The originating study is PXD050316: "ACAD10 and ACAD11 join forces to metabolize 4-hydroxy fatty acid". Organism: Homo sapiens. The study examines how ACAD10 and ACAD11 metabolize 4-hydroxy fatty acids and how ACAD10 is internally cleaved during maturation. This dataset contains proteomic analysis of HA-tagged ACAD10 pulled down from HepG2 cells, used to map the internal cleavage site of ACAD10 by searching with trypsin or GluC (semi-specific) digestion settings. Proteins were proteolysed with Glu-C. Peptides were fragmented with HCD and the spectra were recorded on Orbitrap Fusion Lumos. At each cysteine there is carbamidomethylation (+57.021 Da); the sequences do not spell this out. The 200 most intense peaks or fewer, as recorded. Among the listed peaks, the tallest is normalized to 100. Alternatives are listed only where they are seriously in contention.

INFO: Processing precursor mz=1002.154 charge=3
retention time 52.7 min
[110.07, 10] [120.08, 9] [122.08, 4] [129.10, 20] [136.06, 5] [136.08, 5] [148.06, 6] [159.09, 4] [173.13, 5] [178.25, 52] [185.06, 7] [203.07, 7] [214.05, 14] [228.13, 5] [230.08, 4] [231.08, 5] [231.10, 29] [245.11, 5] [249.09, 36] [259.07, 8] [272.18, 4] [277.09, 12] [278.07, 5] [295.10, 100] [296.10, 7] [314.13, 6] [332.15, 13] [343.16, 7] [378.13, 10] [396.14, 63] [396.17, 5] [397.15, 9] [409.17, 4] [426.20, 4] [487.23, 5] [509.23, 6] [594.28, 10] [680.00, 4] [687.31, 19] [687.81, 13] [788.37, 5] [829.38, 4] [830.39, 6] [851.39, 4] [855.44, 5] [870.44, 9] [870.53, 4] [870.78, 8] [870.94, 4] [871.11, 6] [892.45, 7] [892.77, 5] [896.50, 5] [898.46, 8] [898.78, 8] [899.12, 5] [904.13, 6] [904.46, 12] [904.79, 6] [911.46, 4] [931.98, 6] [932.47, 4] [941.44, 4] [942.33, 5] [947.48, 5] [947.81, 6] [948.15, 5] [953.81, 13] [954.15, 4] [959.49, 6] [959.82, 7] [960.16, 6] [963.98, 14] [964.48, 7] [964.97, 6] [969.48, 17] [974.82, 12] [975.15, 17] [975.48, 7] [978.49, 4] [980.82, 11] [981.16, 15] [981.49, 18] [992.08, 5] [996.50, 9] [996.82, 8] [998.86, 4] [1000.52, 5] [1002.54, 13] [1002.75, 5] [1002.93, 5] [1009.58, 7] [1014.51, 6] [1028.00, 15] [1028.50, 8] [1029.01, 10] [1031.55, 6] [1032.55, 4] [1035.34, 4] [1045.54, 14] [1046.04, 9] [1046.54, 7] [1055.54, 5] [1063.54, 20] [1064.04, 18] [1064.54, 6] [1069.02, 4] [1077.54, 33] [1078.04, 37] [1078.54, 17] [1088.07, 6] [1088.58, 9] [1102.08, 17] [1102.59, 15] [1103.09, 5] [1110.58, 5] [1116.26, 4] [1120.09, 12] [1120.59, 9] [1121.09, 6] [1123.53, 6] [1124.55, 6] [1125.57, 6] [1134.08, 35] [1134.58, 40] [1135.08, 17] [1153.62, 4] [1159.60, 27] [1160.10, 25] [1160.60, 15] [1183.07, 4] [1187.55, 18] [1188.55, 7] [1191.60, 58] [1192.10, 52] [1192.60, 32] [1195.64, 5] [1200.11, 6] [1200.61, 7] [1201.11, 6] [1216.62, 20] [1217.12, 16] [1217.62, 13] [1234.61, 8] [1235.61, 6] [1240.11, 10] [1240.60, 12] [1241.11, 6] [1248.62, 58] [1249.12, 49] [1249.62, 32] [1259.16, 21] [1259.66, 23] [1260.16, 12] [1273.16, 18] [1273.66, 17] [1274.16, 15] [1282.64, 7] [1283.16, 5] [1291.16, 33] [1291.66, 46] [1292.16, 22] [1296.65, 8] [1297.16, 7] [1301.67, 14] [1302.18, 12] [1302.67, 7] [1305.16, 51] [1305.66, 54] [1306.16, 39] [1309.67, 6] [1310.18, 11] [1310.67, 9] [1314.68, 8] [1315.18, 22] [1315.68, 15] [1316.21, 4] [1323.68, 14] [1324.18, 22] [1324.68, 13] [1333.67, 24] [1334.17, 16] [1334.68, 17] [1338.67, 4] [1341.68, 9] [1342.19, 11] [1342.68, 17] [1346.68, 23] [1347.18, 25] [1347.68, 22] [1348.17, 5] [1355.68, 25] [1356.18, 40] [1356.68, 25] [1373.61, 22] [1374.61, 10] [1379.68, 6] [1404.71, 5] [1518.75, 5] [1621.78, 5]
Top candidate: M[Oxidation]EQNLRQGVDADINGLRQVLDNLTM[Oxidation]E
Assignment confidence: 0.99
Runners-up: none found
Modified residues: oxidation on M1 and oxidation on M25
Chemical formula: C122H206N38O46S2
Theoretical neutral mass: 3003.4390 Da
Explained intensity: 51%
Assigned peaks:
| m/z | ion |
|---|---|
| 148.06 | y1 +E |
| 295.10 | y2 +M[Oxidation] |
| 396.14 | y3 +T |
| 509.23 | y4 +L |
| 851.39 | y7 +LDN |
| 1234.61 | y10 +RQV |
| 1404.71 | y12 +GL |
| 1518.75 | y13 +N |
| 277.09 | b2 +M[Oxidation]E |
| 788.37 | b6 |
| 487.23 | b8^2+ +QG |
| 1187.55 | b10 +VD |
| 594.28 | b10^2+ |
| 1373.61 | b12 +AD |
| 687.31 | b12^2+ |
| 829.38 | b15^2+ +ING |
| 963.98 | b17^2+ +LR |
| 1028.00 | b18^2+ +Q |
| 1077.54 | b19^2+ +V |
| 1134.08 | b20^2+ +L |
| 1191.60 | b21^2+ +D |
| 1248.62 | b22^2+ +N |
| 1305.16 | b23^2+ +L |
| 1355.68 | b24^2+ +T |
| 231.10 | y2-64 |
| 332.15 | y3-64 |
| 378.13 | y3-18 |
| 1014.51 | y9-64 |
| 259.07 | b2-18 |
| 1069.02 | b19-17^2+ |
| 1125.57 | b20-17^2+ |
| 1240.11 | b22-17^2+ |
| 1296.65 | b23-17^2+ |
| 1346.68 | b24-18^2+ |
| 249.09 | a2 |
| 980.82 | precursor-64^3+ |
| 228.13 | int(NL) |
| 230.08 | int(DN) |
| 343.16 | int(DIN) |
| 296.10 | y2 iso1 |
| 397.15 | y3 iso1 |
| 687.81 | b12^2+ iso1 |
| 964.48 | b17^2+ iso1 |
| 981.16 | precursor-64^3+ iso1 |
| 981.49 | precursor-64^3+ iso2 |
| 1028.50 | b18^2+ iso1 |
| 1029.01 | b18^2+ iso2 |
| 1078.04 | b19^2+ iso1 |
| 1078.54 | b19^2+ iso2 |
| 1134.58 | b20^2+ iso1 |
| 1135.08 | b20^2+ iso2 |
| 1188.55 | b10 iso1 |
| 1192.10 | b21^2+ iso1 |
| 1192.60 | b21^2+ iso2 |
| 1235.61 | y10 iso1 |
| 1240.60 | b22-17^2+ iso1 |
| 1241.11 | b22-17^2+ iso2 |
| 1249.12 | b22^2+ iso1 |
| 1249.62 | b22^2+ iso2 |
| 1297.16 | b23-17^2+ iso1 |
| 1305.66 | b23^2+ iso1 |
| 1306.16 | b23^2+ iso2 |
| 1347.18 | b24-18^2+ iso1 |
| 1347.68 | b24-18^2+ iso2 |
| 1348.17 | b24-18^2+ iso3 |
| 1356.18 | b24^2+ iso1 |
| 1356.68 | b24^2+ iso2 |
| 1374.61 | b12 iso1 |